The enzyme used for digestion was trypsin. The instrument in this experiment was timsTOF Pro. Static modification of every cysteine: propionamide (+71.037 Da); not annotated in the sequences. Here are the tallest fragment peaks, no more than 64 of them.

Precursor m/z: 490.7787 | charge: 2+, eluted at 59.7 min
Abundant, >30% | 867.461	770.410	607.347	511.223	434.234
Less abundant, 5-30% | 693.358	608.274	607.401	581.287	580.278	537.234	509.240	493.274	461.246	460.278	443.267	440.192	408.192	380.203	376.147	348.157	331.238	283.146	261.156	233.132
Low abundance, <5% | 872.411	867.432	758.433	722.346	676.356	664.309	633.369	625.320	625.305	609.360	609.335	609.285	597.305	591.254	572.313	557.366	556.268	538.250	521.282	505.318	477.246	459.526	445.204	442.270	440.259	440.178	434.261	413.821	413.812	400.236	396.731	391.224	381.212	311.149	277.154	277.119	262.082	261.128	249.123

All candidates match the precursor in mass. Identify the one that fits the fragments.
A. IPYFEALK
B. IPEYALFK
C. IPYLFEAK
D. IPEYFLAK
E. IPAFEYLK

The peptide is IPYFEALK (A). b and y ions matched in the spectrum: 7 for A, 3 for B, 4 for C, 4 for D and 3 for E.

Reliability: almost certain, 99%
Explained peaks:
- internal FE-CO, 249.123
- internal FE, 277.119
- y3, 331.238
- internal FEA, 348.157
- internal PYF, 408.192
- y7(2+), 434.234
- y4-H2O, 442.270
- y4, 460.278
- internal YFEA, 511.223
- b4, 521.282
- internal PYFE, 537.234
- y5, 607.347
- internal PYFEA, 608.274
- y6, 770.410
- y7, 867.461